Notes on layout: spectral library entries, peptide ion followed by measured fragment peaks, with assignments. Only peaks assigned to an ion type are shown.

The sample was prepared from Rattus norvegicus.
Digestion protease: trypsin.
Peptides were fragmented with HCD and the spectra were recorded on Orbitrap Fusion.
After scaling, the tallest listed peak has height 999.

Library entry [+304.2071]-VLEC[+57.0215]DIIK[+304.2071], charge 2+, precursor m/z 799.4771
451.3197: 999 "y1"
404.2827: 965 "b1"
921.4662: 954 "b5"
305.2143: 550 "cleaved tag"
376.2878: 491 "a1"
1034.5496: 443 "b6"
564.4036: 438 "y2"
646.4090: 368 "b3"
517.3666: 343 "b2"
677.4879: 305 "y3"
1147.6335: 244 "b7"
1194.6714: 162 "y7"
952.5449: 148 "y5"
1081.5852: 124 "y6"
518.1915: 121 "internal-LEC[+57.0215]D"
792.5151: 105 "y4"
1006.5547: 93 "a6"
806.4397: 85 "b4"
778.4454: 66 "a4"
389.1487: 64 "internal-C[+57.0215]DI"
618.4143: 63 "a3"
276.0648: 45 "internal-C[+57.0215]D"
489.3717: 43 "a2"
Estimated confidence: 99%

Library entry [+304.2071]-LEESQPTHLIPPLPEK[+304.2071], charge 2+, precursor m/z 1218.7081
984.6040: 999 "y6"
677.4153: 669 "y3"
451.3200: 426 "y1"
305.2144: 289 "cleaved tag"
891.4740: 268 "b5"
1226.6307: 233 "b8"
1339.7179: 187 "b9"
674.4150: 150 "y9++"
418.2985: 145 "b1"
1452.7993: 141 "b10"
887.5516: 137 "y5"
676.3835: 106 "b3"
1089.5757: 100 "b7"
1311.7297: 91 "a9"
580.3622: 84 "y2"
863.4814: 80 "a5"
1198.6354: 79 "a8"
763.4153: 76 "b4"
873.4622: 66 "b5-H2O"
390.3040: 63 "a1"
547.3397: 58 "b2"
790.4983: 56 "y4"
1097.6853: 51 "y7"
Estimated confidence: 99%

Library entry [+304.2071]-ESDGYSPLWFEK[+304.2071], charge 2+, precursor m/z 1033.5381
451.3196: 999 "y1"
636.3154: 679 "b3"
727.4304: 611 "y3"
943.4316: 560 "b6"
580.3622: 537 "y2"
434.2568: 498 "b1"
305.2143: 484 "cleaved tag"
1123.6459: 449 "y6"
856.4002: 424 "b5"
913.5092: 395 "y4"
828.4049: 331 "a5"
1153.5687: 331 "b8"
693.3374: 286 "b4"
925.4210: 206 "b6-H2O"
406.2621: 193 "a1"
159.0916: 154 "imm(W)"
915.4369: 150 "a6"
1210.6766: 148 "y7"
1125.5732: 145 "a8"
521.2887: 134 "b2"
1311.6509: 131 "a9"
1339.6453: 119 "b9"
562.3516: 89 "y2-H2O"
397.2233: 83 "internal-PLW"
1040.4843: 82 "b7"
120.0808: 78 "imm(F)"
1430.7635: 78 "y9"
544.2915: 68 "internal-PLWF"
183.1491: 62 "internal-PL-CO"
136.0757: 59 "imm(Y)"
211.1443: 58 "internal-PL"
1632.8107: 54 "y11"
Estimated confidence: 99%

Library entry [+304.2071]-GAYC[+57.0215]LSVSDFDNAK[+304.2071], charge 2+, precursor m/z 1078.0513
451.3197: 999 "y1"
636.3997: 739 "y3"
756.3665: 633 "b4"
433.2728: 590 "b2"
305.2143: 533 "cleaved tag"
362.2357: 516 "b1"
522.3568: 433 "y2"
596.3361: 391 "b3"
869.4504: 367 "b5"
956.4823: 362 "b6"
405.2779: 347 "a2"
1101.5569: 294 "y7 13C"
568.3411: 286 "a3"
898.4946: 275 "y5"
728.3710: 257 "a4"
1100.5529: 242 "y7"
1258.6129: 195 "b9 13C"
751.4267: 190 "y4"
938.4716: 185 "b6-H2O"
1257.6118: 169 "b9"
1055.5494: 120 "b7"
1037.5410: 118 "b7-H2O"
841.4553: 113 "a5"
1286.6531: 98 "y9"
1013.5214: 91 "y6"
928.4885: 71 "a6"
619.3738: 65 "y3-NH3"
1142.5790: 64 "b8"
1027.5558: 52 "a7"
235.1076: 45 "internal-AY"
437.1846: 44 "internal-YC[+57.0215]L"
334.2406: 43 "a1"
120.0810: 42 "imm(F)"
Estimated confidence: 99%

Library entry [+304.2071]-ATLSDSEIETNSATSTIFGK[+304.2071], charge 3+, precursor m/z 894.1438
655.4092: 999 "y3"
1008.5156: 774 "b7"
508.3410: 688 "y2"
451.3196: 351 "y1"
792.4421: 305 "b5"
1121.6002: 277 "b8"
590.3829: 265 "b3"
1250.6417: 259 "b9"
768.4932: 213 "y4"
376.2513: 194 "b1"
348.2565: 149 "a1"
305.2144: 147 "cleaved tag"
477.2989: 126 "b2"
677.4150: 110 "b4"
199.0712: 100 "internal-SE-H2O"
202.0820: 92 "internal-NS"
956.5723: 91 "y6"
879.4735: 91 "b6"
861.4624: 88 "b6-H2O"
217.0818: 78 "internal-SE"
869.5394: 77 "y5"
1057.6223: 75 "y7"
1351.6908: 72 "b10"
980.5217: 71 "a7"
243.1339: 71 "internal-EI"
990.5055: 61 "b7-H2O"
Estimated confidence: 99%